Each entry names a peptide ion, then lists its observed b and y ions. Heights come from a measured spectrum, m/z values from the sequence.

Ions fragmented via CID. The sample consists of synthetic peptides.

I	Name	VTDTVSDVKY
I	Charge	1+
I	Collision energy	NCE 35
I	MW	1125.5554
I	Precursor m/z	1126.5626
316.150[1] (b(3)+)
409.245[25] (y(3)+)
417.198[20] (b(4)+)
516.266[43] (b(5)+)
524.271[17] (y(4)+)
603.298[7] (b(6)+)
611.304[45] (y(5)+)
710.372[11] (y(6)+)
718.325[100] (b(7)+)
811.420[72] (y(7)+)
817.394[93] (b(8)+)
926.447[25] (y(8)+)
945.489[17] (b(9)+)
1027.494[7] (y(9)+)
//

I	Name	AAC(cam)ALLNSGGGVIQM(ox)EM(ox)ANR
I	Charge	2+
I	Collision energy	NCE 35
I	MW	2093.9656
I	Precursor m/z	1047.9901
303.112[1] (b(3)+)
360.199[4] (y(3)+)
374.149[8] (b(4)+)
487.233[26] (b(5)+)
507.234[15] (y(4)+)
600.317[31] (b(6)+)
619.287[1] (y(11)++)
636.277[13] (y(5)+)
691.314[1] (y(13)++)
714.360[17] (b(7)+)
748.335[2] (y(14)++)
783.312[48] (y(6)+)
801.392[36] (b(8)+)
804.877[7] (y(15)++)
858.414[15] (b(9)+)
861.419[15] (y(16)++)
911.371[100] (y(7)+)
915.435[13] (b(10)+)
972.457[9] (b(11)+)
976.953[16] (y(18)++)
1012.472[12] (y(19)++)
1024.455[90] (y(8)+)
1071.525[25] (b(12)+)
1123.523[14] (y(9)+)
1180.545[27] (y(10)+)
1184.609[51] (b(13)+)
1237.566[55] (y(11)+)
1294.588[80] (y(12)+)
1312.668[18] (b(14)+)
1381.620[78] (y(13)+)
1459.703[9] (b(15)+)
1495.663[68] (y(14)+)
1588.746[24] (b(16)+)
1608.747[24] (y(15)+)
1721.831[9] (y(16)+)
1735.781[7] (b(17)+)
1806.818[8] (b(18)+)
1920.861[7] (b(19)+)
//

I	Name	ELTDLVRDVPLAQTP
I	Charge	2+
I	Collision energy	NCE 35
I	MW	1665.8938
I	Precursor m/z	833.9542
243.134[1] (b(2)+)
345.177[2] (y(3)+)
414.235[1] (b(7)++)
416.214[2] (y(4)+)
459.209[1] (b(4)+)
529.298[1] (y(5)+)
548.311[1] (y(10)++)
569.809[1] (b(10)++)
572.293[1] (b(5)+)
626.351[33] (y(6)+)
661.869[2] (b(12)++)
662.367[2] (y(12)++)
671.361[4] (b(6)+)
725.419[2] (y(7)+)
725.899[12] (b(13)++)
776.422[100] (b(14)++)
827.462[1] (b(7)+)
942.489[2] (b(8)+)
996.547[3] (y(9)+)
1041.557[49] (b(9)+)
1095.616[1] (y(10)+)
1138.610[1] (b(10)+)
1208.700[1] (y(11)+)
1251.694[7] (b(11)+)
1322.731[7] (b(12)+)
1323.727[5] (y(12)+)
1450.790[7] (b(13)+)
//

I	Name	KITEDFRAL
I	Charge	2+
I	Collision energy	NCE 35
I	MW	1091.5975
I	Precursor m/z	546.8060
203.139[1] (y(2)+)
242.186[8] (b(2)+)
253.658[1] (y(4)++)
311.171[1] (y(5)++)
343.234[2] (b(3)+)
359.240[2] (y(3)+)
426.217[1] (y(7)++)
445.740[9] (b(7)++)
472.277[5] (b(4)+)
481.259[11] (b(8)++)
482.759[1] (y(8)++)
506.309[73] (y(4)+)
587.304[34] (b(5)+)
621.336[16] (y(5)+)
734.372[1] (b(6)+)
750.378[13] (y(6)+)
851.426[100] (y(7)+)
890.473[1] (b(7)+)
961.510[1] (b(8)+)
964.510[41] (y(8)+)
//

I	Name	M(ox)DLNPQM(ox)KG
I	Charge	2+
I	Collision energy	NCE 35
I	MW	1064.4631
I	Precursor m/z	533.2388
204.134[4] (y(2)+)
240.118[1] (y(4)++)
263.070[17] (b(2)+)
288.644[1] (y(5)++)
345.666[1] (y(6)++)
351.170[9] (y(3)+)
376.154[40] (b(3)+)
402.208[3] (y(7)++)
459.721[1] (y(8)++)
479.228[6] (y(4)+)
490.197[64] (b(4)+)
495.723[5] (b(8)++)
576.281[100] (y(5)+)
587.249[2] (b(5)+)
690.324[52] (y(6)+)
715.308[5] (b(6)+)
803.408[17] (y(7)+)
862.343[10] (b(7)+)
918.435[2] (y(8)+)
990.438[1] (b(8)+)
//

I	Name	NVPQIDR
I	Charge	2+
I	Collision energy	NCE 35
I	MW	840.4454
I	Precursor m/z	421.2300
175.119[1] (y(1)+)
214.119[29] (b(2)+)
266.148[1] (y(4)++)
290.146[1] (y(2)+)
311.171[1] (b(3)+)
314.674[43] (y(5)++)
364.208[1] (y(6)++)
403.230[1] (y(3)+)
439.230[1] (b(4)+)
531.289[1] (y(4)+)
552.314[1] (b(5)+)
628.341[100] (y(5)+)
667.341[1] (b(6)+)
727.410[1] (y(6)+)
//